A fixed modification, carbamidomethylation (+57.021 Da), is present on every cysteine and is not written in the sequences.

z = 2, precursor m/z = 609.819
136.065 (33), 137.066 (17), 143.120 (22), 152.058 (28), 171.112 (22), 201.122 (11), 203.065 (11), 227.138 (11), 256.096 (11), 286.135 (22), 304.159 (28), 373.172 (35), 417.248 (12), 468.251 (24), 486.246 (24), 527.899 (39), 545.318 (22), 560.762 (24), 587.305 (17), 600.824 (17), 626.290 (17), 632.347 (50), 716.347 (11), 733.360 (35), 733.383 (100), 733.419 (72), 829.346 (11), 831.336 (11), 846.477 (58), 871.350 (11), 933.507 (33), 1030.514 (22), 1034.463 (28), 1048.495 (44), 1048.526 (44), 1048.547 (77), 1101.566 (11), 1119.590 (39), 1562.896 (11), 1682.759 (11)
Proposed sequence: VADSITSQLER
Certainty: 99%
Monoisotopic mass: 1217.6252 Da | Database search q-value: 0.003 | Source protein: Small ribosomal subunit protein uS3 (rpsC, P0A7V5) | Position in protein: 116-126 | Organism: Escherichia coli | Measured neutral mass: 1217.623 Da | Specificity: one end was not made by the enzyme | Residues the ladder does not order: V1-A2, S7-Q8, E10-R11
Assigned peaks:
136.065 33 ?
137.066 17 ?
143.120 22 a2
152.058 28 ?
171.112 22 b2
201.122 11 int. SI
203.065 11 int. DS
227.138 11 ?
256.096 11 ?
286.135 22 b3
304.159 28 y2
373.172 35 b4
417.248 12 y3
468.251 24 b5-H2O
486.246 24 ?
527.899 39 ?
545.318 22 ?
560.762 24 ?
587.305 17 b6
600.824 17 precursor-H2O^2
626.290 17 ?
632.347 50 y5
716.347 11 y6-NH3
733.360 35 ?
733.383 100 y6
733.419 72 ?
829.346 11 ?
831.336 11 ?
846.477 58 y7
871.350 11 ?
933.507 33 y8
1030.514 22 y9-H2O
1034.463 28 ?
1048.495 44 ?
1048.526 44 y9
1048.547 77 ?
1101.566 11 y10-H2O
1119.590 39 ?
1562.896 11 ?
1682.759 11 ?

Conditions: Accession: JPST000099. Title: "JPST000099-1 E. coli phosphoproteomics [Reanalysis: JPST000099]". Sample: Escherichia coli. Sample conditions: extract: phosphopeptide enrichment. The proteins had been digested by trypsin. Recorded on TripleTOF 5600.